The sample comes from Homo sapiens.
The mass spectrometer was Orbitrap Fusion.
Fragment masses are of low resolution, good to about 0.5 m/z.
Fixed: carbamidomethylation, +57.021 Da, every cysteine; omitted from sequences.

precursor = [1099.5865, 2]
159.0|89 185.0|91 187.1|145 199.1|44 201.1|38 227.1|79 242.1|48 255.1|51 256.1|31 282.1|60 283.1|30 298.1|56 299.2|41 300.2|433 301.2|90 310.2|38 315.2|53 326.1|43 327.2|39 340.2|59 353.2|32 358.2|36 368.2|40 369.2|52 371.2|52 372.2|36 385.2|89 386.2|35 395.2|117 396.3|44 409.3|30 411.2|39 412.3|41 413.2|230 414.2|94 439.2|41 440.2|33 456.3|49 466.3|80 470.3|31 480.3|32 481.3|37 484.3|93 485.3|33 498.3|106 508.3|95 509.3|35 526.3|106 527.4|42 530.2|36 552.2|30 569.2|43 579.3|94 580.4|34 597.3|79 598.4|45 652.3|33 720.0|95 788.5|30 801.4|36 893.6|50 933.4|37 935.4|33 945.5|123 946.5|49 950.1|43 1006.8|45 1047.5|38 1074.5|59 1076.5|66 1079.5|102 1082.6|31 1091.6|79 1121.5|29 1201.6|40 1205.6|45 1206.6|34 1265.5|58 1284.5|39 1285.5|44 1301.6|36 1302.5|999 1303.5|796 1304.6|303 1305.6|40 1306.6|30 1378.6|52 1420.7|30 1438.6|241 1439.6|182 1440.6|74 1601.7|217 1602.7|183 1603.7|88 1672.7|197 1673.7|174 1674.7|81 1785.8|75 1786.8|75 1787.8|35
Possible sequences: {"SVLLLAYK(+8)PMEGNFEEIAR(+10)": 0.99}
Modifications: a heavy SILAC label on K8 and a heavy SILAC label on R19
Formula: C87[13C]12H158N18[15N]6O29S
Monoisotopic mass: 2197.1572 Da
Precursor mass error: +0.6 ppm
Explained intensity: 65%
Protein: DNA damage-binding protein 1 (DDB1, Q16531)
Observed mass: 2197.158 Da
Fragment ions: a2 at 159.0 | y1 at 185.0 | b2 at 187.1 | y2 at 256.1 | b3-H2O at 282.1 | b3 at 300.2 | y3 at 369.2 | a4 at 385.2 | b4-H2O at 395.2 | b4-H2O iso1 at 396.3 | b4 at 413.2 | y4-H2O at 480.3 | y4-NH3 at 481.3 | y4 at 498.3 | b5-H2O at 508.3 | b5 at 526.3 | b5 iso1 at 527.4 | b6-H2O at 579.3 | b6-H2O iso1 at 580.4 | b6 at 597.3 | y12²⁺ at 720.0 | y13²⁺ at 801.4 | y15²⁺ at 893.6 | y8 at 945.5 | y8 iso1 at 946.5 | y16²⁺ at 950.1 | y9 at 1074.5 | y10 at 1205.6 | y10 iso1 at 1206.6 | y11-H2O at 1284.5 | y11-NH3 at 1285.5 | y11 at 1302.5 | y11 iso1 at 1303.5 | y12-H2O at 1420.7 | y12 at 1438.6 | y12 iso1 at 1439.6 | y13 at 1601.7 | y13 iso1 at 1602.7 | y14 at 1672.7 | y14 iso1 at 1673.7 | y15 at 1785.8 | y15 iso1 at 1786.8